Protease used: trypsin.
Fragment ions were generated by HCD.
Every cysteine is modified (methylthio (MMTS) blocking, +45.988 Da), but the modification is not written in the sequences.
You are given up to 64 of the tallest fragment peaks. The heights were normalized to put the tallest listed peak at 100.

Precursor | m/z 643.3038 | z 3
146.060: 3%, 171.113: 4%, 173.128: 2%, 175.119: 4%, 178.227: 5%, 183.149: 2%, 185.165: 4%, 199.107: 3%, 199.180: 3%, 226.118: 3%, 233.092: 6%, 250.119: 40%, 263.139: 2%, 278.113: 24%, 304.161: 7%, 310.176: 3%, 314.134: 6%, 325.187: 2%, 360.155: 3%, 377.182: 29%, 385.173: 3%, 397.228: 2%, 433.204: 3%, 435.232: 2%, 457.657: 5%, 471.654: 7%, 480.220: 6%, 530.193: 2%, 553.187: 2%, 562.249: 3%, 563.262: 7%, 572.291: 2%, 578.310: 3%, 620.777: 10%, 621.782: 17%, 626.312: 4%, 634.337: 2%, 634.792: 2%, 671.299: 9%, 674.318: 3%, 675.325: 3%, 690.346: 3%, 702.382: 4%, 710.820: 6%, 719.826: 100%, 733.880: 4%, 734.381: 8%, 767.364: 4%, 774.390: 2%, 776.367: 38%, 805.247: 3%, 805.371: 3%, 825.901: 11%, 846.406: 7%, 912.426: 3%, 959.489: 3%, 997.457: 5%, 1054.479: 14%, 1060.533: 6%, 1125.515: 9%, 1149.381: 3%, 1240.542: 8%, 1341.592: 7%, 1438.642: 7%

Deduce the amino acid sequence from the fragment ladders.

The precursor sits at m/z 643.3038 with charge 3+, so the neutral mass is 1926.890 Da.

The y series is read from the C-terminus and starts from water plus a proton (19.018):
y1 175.119: +156.101 = R
y2 304.161: +129.042 = E
y3 433.204: +129.043 = E
y4 562.249: +129.045 = E
y5 690.346: +128.097 = K
y 997.457: +307.111 = an open gap
y 1054.479: +57.022 = G
y 1125.515: +71.036 = A
y 1240.542: +115.027 = D
y 1341.592: +101.050 = T
y 1438.642: +97.050 = P
MH+ minus the last y ion: 489.25 = an open gap

b series | from N-terminus | start H+ (1.007):
b2 278.113: +277.106 = a gap (could be C(+45.99) + K, or N + Y, in either order)
b3 377.182: +99.069 = V

From b 377.182, y 1438.642 and the neutral mass: 113.08 = L/I

Sequence with mass gaps: [277.106 Da]VLPTDAG[307.111 Da]KEEER. Any L could be I.

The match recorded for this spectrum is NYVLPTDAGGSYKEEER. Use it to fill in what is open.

277.106 = NY (calculated 277.106)
307.111 = GSY (calculated 307.117)
Peptide mass: 1926.896 Da (calculated).

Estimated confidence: confident, 99%
What each peak is: 171.11 int(PT-CO) | 175.12 y1 | 199.11 int(PT) | 250.12 a2 | 263.14 int(YV) | 278.11 b2 | 304.16 y2 | 314.13 int(PTD) | 360.16 b3-NH3 | 377.18 b3 | 385.17 int(PTDA) | 433.20 y3 | 562.25 y4 | 563.26 y10²⁺ | 620.78 y11²⁺ | 671.30 y12²⁺ | 675.33 b13-NH3²⁺ | 690.35 y5 | 710.82 y13-H2O²⁺ | 719.83 y13²⁺ | 767.36 y14-H2O²⁺ | 776.37 y14²⁺ | 825.90 y15²⁺ | 997.46 y8 | 1054.48 y9 | 1125.52 y10 | 1240.54 y11 | 1341.59 y12 | 1438.64 y13